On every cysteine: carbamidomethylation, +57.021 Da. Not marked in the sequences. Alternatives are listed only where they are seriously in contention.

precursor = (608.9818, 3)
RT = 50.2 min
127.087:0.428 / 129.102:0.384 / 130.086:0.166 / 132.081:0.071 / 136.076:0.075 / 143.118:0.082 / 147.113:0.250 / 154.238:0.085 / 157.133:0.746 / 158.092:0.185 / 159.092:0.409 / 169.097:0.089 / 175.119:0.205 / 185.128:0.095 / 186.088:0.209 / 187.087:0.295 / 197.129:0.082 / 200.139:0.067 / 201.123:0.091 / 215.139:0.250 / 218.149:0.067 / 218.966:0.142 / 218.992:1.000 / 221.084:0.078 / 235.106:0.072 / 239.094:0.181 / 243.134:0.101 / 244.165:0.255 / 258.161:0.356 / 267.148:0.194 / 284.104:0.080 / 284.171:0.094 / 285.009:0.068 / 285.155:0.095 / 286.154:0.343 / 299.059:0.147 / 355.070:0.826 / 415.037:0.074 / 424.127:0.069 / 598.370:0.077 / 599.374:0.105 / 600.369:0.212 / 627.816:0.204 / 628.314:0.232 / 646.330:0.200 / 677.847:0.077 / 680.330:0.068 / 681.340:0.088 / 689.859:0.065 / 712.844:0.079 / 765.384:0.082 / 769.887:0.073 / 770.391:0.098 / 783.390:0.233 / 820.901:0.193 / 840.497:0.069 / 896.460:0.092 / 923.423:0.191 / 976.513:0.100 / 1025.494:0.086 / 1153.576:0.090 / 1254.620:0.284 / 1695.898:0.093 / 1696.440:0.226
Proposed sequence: AIDFSANHETSLAHLAK
Est. probability: 90%
Alternative assignments: VWNAVTGAEIHSFQHK with an M+1 precursor (5%)
More than one peptide fits the precursor and some of the fragments.
Calculated monoisotopic mass: 1823.9166 Da | Mass error: +3.8 ppm | Explained intensity: 21% | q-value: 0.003 | Source protein: Geranylgeranyl transferase type-2 subunit alpha (RabGGTa, Q9VN77) | Residues: 413-429 | Measured neutral mass: 1823.924 Da | Residues the ladder does not order: A1-I2, D3-F4, A6-E9, T10-L15
Fragment assignments, taking the likeliest candidate: 157.133 = a2+, 129.102 = y1-H2O+, 147.113 = y1+, 646.330 = y12++, 820.901 = y15++, 130.086 = y1-NH3+, 185.128 = b2+, 201.123 = y2-NH3+, 681.340 = y13-NH3++, 840.497 = y8+, 218.149 = y2+, 200.139 = y2-H2O+, 689.859 = y13++

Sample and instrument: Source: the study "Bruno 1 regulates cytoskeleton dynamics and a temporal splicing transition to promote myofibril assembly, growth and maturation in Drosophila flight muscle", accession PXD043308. The biological material was derived from Drosophila melanogaster. Experimental condition: material: flight muscle. The protease here was trypsin. Spectra were acquired by HCD fragmentation; the instrument was Q Exactive HF.